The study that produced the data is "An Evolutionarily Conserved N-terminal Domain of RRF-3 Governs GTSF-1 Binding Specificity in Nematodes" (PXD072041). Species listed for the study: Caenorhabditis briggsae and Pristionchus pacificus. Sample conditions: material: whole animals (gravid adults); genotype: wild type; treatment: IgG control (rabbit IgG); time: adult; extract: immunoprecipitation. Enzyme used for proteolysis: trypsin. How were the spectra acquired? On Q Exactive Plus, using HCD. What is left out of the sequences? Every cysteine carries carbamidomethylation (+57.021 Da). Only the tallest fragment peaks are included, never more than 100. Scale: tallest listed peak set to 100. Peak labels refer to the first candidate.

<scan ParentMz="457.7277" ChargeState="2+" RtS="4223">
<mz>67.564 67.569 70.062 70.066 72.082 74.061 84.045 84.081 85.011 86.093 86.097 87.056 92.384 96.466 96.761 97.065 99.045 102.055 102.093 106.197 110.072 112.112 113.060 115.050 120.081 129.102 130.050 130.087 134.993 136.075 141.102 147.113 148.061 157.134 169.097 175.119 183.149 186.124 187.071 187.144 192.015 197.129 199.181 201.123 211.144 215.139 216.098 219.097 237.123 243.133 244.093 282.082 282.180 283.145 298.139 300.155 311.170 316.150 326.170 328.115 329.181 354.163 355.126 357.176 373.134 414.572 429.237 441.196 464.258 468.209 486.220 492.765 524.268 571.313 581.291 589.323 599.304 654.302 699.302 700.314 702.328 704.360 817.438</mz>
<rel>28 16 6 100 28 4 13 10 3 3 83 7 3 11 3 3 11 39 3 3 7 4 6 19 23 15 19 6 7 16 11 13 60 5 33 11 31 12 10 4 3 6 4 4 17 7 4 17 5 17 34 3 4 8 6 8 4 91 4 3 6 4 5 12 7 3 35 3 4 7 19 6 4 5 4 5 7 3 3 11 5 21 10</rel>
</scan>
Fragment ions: 148.061 (y1); 219.097 (y2); 316.150 (y3); 429.237 (y4); 115.050 (b2); 244.093 (b3); 357.176 (b4); 486.220 (b5); 599.304 (b6); 130.050 (y1-H2O); 298.139 (y3-H2O); 468.209 (b5-H2O); 581.291 (b6-H2O); 87.056 (a2); 216.098 (a3); 329.181 (a4); 571.313 (a6); 141.102 (PA-CO internal); 169.097 (PA internal); 183.149 (IP-CO internal); 187.071 (GE internal); 211.144 (IP internal); 215.139 (EL-CO internal); 243.133 (EL internal); 282.180 (IPA internal); 300.155 (GEL internal); 70.066 (immonium P); 84.045 (immonium E-H2O); 86.097 (immonium L/I); 102.055 (immonium E)
Putative peptide: GGELEIPAE
How sure: 0.99
PTMs: none
Formula: C39H63N9O16
Monoisotopic mass: 913.4393 Da
Bond coverage: 7 of 8
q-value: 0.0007
Taxon: Pristionchus pacificus
Order taken from the database: none